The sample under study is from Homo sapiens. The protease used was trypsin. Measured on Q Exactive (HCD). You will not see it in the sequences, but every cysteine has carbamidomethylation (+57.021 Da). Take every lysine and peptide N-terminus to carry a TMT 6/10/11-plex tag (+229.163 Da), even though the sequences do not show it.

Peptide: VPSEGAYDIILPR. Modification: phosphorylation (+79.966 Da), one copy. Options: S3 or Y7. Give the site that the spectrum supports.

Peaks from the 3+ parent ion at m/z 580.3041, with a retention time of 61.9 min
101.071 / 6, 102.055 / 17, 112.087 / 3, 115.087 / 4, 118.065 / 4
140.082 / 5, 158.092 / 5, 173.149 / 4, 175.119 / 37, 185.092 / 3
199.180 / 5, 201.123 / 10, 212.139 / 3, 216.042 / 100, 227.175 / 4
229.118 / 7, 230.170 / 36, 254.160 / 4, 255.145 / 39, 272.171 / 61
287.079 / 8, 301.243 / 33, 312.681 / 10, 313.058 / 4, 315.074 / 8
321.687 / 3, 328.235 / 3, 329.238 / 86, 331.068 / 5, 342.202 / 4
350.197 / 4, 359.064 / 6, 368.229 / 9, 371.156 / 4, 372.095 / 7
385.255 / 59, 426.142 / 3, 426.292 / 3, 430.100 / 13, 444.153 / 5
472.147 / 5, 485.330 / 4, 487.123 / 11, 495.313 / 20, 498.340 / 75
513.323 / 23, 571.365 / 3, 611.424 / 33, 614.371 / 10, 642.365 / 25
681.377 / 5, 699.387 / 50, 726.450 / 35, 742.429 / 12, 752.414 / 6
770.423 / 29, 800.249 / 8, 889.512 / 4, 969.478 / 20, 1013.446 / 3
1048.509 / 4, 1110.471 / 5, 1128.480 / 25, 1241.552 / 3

Y7 fits b4+ at 642.365, b5+ at 699.387 and b6+ at 770.423; the alternative, S3, fails to. VPSEGAY[Phospho]DIILPR, with Y7 as the site.

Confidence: very high, 99%
Fragment matches: Y(ph) immonium 216.042, b1+ 329.238, y4+ 498.340, y2+ 272.171, y3+ 385.255, b5+ 699.387, y2-NH3+ 255.145, y1+ 175.119, tag ion 230.170, y6+ 726.450, y5+ 611.424, a1+ 301.243, b6+ 770.423, b4+ 642.365, b8+ 1128.480, b3+ 513.323, y7+ 969.478, b3-H2O+ 495.313, E immonium 102.055, int. AY[Phospho]D 430.100, a6+ 742.429, int. GAY[Phospho]D 487.123, int. DI-CO 201.123, a4+ 614.371, y3-NH3+ 368.229, int. AY[Phospho]-CO 287.079, int. AY[Phospho] 315.074, int. GAY[Phospho] 372.095, int. DI 229.118, b6-H2O+ 752.414, int. Y[Phospho]D 359.064, y1-NH3+ 158.092, int. Y[Phospho]D-CO 331.068, int. II-CO 199.180, b8-H2O+ 1110.471, b5-H2O+ 681.377, int. Y[Phospho]DI 472.147, int. DII 342.202, a3+ 485.330, int. II 227.175, int. PSEG 371.156, y2-H2O+ 254.160, int. PS 185.092, b2+ 426.292, b7+ 1013.446, R-NH3 immonium 112.087, b9+ 1241.552